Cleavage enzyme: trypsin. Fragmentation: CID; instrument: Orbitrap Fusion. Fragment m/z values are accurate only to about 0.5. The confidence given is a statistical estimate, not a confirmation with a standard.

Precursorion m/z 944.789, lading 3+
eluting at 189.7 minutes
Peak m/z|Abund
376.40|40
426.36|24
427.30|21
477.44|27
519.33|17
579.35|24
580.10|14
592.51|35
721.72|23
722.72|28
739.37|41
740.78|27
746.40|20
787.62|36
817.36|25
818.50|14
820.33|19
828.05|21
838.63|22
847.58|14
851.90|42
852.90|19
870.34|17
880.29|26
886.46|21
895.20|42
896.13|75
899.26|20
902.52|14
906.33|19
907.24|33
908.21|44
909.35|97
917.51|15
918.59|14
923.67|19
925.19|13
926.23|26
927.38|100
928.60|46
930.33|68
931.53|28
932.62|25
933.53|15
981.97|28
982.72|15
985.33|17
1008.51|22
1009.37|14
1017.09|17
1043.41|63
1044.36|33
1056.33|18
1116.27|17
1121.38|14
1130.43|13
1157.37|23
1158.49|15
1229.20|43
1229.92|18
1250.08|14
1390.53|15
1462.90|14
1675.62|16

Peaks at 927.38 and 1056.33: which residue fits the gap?
That is a gap of 128.95, so it matches glutamate (E) (residue mass 129.04).

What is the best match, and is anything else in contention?
YGLPDSLAILSEMGEVTEGMM(ox)DTK(tmt)
P(correct): 98%

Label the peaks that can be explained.
y1: 376.40
y2: 477.44
y8++: 579.35
y3: 592.51
y4: 739.37
b7: 746.40
y12++: 787.62
b8: 817.36
b8 isotope: 818.50
b16++: 838.63
y13++: 851.90
y5: 870.34
y14-H2O++: 886.46
y14++: 895.20
a9: 902.52
y6: 927.38
b9: 930.33
b19++: 981.97
y16++: 1008.51
b10: 1043.41
b10 isotope: 1044.36
y7: 1056.33
b21++: 1121.38
b11: 1130.43
y8: 1157.37
y8 isotope: 1158.49
b23++: 1229.20
y21++: 1250.08
b13: 1390.53
b16: 1675.62